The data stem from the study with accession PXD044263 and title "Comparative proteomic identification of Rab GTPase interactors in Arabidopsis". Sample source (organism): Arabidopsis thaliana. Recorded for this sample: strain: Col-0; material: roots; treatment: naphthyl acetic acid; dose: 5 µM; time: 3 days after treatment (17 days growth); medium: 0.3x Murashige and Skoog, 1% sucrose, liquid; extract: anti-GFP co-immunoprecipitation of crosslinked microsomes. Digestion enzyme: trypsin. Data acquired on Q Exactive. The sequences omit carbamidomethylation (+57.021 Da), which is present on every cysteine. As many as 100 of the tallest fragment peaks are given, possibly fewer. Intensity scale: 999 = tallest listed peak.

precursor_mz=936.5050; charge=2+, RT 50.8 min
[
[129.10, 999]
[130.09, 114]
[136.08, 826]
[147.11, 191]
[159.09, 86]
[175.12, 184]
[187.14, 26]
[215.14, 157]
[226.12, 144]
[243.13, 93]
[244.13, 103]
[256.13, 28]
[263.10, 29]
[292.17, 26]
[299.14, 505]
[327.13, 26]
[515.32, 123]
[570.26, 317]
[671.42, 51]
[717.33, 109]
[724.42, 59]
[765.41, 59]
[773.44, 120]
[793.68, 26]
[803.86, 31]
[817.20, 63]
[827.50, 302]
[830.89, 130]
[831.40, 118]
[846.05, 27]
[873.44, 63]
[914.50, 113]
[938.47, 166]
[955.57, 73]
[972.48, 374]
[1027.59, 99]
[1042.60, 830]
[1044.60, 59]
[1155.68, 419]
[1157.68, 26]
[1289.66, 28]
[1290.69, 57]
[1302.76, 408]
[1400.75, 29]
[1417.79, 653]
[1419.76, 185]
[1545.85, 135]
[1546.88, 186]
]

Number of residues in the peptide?
Number of residues: 16.

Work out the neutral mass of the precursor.
The expression (m/z − 1.00728) × 2 evaluates to 1870.995 Da.

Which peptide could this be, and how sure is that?
YYKDFLSQGVRPSALK, firm

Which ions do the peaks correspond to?
y1-H2O (129.10), y1-NH3 (130.09), Imm-Y (136.08), y1 (147.11), int KD (244.13), int PSA (256.13), int DF (263.10), int YK (292.17), a2 (299.14), b2 (327.13), y5 (515.32), b4 (570.26), y6 (671.42), b5 (717.33), y14++ (773.44), y8 (827.50), y9 (955.57), y10 (1042.60), y11 (1155.68), y12 (1302.76), y13-NH3 (1400.75), y13 (1417.79), y14 (1545.85)

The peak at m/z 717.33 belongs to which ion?
The peak at m/z 717.33 comes from b5, that is, the first 5 residues (YYKDF), charge 1+.

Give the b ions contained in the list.
b2, b4 and b5.

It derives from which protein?
Beta-glucosidase 23 (BGLU23, Q9SR37), residues 505 to 520 (shared; other genes: 1).

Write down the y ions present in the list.
y1, y5, y6, y8, y9, y10, y11, y12, y13 and y14.